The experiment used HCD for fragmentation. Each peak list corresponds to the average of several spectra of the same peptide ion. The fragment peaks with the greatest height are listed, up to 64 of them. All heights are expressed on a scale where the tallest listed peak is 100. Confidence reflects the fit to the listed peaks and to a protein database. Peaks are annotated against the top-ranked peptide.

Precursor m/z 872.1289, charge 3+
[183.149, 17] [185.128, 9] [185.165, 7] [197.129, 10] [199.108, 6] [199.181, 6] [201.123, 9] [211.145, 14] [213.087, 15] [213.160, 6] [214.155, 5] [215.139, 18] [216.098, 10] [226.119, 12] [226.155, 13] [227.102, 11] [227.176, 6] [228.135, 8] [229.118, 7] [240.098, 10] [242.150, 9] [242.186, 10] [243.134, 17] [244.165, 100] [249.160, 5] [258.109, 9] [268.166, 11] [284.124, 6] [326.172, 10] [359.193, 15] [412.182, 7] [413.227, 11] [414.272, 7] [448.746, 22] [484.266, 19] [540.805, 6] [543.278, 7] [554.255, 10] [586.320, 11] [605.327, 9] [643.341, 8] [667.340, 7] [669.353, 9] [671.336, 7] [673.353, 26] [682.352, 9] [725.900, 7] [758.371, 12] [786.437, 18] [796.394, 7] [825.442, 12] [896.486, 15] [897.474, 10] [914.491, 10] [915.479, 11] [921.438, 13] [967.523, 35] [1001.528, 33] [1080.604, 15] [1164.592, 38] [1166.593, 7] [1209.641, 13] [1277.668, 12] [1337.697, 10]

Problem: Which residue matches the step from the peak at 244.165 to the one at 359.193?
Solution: Here the gap is 115.028, a match for aspartate (D) with its residue mass of 115.027.

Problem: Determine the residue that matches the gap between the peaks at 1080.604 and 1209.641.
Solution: The residue mass of aspartate (D) with methylation is 129.043, which matches the gap of 129.037.

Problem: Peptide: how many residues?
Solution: 24 residues in total.

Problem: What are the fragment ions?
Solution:
y2	244.165
y10	1164.592
b10	967.523
y9	1001.528
y6	673.353
b9²⁺	448.746
b10²⁺	484.266
TL internal	215.139
y7	786.437
LD(+14.02) internal	243.134
y3	359.193
b9	896.486
b11	1080.604
DP internal	213.087
b12	1209.641
y2-H2O	226.155
y11	1277.668
b8	825.442
PE internal	227.102
b3-H2O	268.166
y5	586.320
b8²⁺	413.227
SQ internal	216.098
y8-NH3	897.474
TL-H2O internal	197.129
y8	914.491
PEGQAA internal	554.255
LDP internal	326.172
b13	1337.697
LK internal	242.186
AL internal	185.128
QL internal	242.150
D(+14.02)Q internal	258.109
LS internal	201.123
b12²⁺	605.327
b13²⁺	669.353
NL internal	228.135
PEGQ internal	412.182
b14²⁺	725.900
b4	414.272
LD internal	229.118
b11²⁺	540.805
PEG internal	284.124
PE-CO internal	199.108
QL-CO internal	214.155

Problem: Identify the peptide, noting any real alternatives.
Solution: ATLKPEGQAALD(+14.02)QLYSQLSNLDPK - 0.99

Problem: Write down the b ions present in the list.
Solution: b4, b8, b9, b10, b11, b12, b13 and b14.

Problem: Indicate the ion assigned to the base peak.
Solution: m/z 244.165 corresponds to y2, i.e. the last 2 residues (PK), charge 1+.

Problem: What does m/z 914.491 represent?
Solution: Peak m/z 914.491 -> y8: the last 8 residues (QLSNLDPK), charge 1+.

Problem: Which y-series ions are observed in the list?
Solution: y2, y3, y5, y6, y7, y8, y9, y10 and y11.